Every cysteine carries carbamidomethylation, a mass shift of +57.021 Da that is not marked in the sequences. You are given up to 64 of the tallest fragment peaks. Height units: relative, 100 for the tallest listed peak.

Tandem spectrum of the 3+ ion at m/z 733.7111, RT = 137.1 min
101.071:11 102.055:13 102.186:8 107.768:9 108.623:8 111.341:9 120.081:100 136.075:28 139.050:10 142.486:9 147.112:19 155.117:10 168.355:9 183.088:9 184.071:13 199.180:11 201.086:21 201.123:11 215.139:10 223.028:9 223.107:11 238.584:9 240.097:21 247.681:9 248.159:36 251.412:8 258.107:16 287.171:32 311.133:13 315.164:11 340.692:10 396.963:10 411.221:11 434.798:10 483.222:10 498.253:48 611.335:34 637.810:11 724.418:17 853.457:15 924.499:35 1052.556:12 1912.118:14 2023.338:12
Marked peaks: 147.112 [y1]; 248.159 [y2]; 411.221 [y3]; 498.253 [y4]; 611.335 [y5]; 724.418 [y6]; 853.457 [y7]; 924.499 [y8]; 1052.556 [y9]; 315.164 [b4]; 184.071 [b3-H2O]; 287.171 [a4]; 201.086 [internal AE]; 201.123 [internal SI]; 240.097 [internal EQ-H2O]; 258.107 [internal EQ]; 101.071 [imm(Q)]; 102.055 [imm(E)]; 120.081 [imm(F)]; 136.075 [imm(Y)]
ID: GSGLGSIADFIEQAEILSYTK
Certainty: 99%
Theoretical neutral mass: 2198.1107 Da
Precursor error: +0.4 ppm
Measured neutral mass: 2198.111 Da
Residues the ladder does not order: G1-L4, G5-E12

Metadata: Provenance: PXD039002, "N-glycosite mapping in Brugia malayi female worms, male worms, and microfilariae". Sample source (organism): Brugia malayi. Conditions of this sample: material: whole worms; time: adult female; treatment: PNGase F deglycosylation in 18O water; extract: total tryptic peptides (no enrichment). Digested with trypsin. These are HCD spectra acquired on Q Exactive.